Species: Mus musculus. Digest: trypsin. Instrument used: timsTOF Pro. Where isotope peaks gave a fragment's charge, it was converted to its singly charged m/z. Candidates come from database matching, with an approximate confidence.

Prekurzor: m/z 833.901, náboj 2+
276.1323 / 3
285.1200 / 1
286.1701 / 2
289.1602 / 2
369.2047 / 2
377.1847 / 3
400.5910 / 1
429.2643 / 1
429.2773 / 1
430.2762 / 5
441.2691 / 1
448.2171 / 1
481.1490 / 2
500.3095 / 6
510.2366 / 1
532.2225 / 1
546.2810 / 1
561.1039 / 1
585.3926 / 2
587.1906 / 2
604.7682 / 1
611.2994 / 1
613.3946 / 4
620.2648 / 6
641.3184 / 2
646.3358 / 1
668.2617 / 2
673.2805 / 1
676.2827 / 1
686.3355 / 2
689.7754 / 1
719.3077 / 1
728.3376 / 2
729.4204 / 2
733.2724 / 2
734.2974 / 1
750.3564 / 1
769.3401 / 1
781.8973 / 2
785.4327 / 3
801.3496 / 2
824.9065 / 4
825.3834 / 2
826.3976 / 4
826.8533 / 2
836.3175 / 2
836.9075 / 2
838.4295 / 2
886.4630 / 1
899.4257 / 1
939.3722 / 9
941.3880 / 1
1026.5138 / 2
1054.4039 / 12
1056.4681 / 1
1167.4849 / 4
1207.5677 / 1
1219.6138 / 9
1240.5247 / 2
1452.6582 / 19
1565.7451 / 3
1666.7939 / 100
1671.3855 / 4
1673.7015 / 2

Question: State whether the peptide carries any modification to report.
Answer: Yes, namely hydroxyisobutyrylation on K3.

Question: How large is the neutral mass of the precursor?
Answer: In daltons, 1665.787, from (m/z − 1.00728) × 2.

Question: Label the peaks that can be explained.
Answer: 289.1602 (y2), 429.2643 (b3), 500.3095 (b4), 585.3926 (a5), 613.3946 (b5), 620.2648 (y5), 785.4327 (b7), 824.9065 (parent-H2O^2+), 825.3834 (parent-NH3^2+), 939.3722 (y8), 1054.4039 (y9), 1167.4849 (y10), 1452.6582 (y12), 1565.7451 (y13), 1666.7939 (parent)

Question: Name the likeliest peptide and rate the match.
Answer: TIK[hydroxyisobutyryl]ALDGDFSEDNR
Estimated probability: 90%

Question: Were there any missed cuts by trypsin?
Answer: No missed cleavages.

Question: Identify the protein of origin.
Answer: Talin-2 (Tln2, Q71LX4), residues 1545 to 1558.

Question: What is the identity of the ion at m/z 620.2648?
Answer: The peak at m/z 620.2648 is y5: the last 5 residues (SEDNR), charge 1+.

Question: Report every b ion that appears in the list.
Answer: b3, b4, b5 and b7.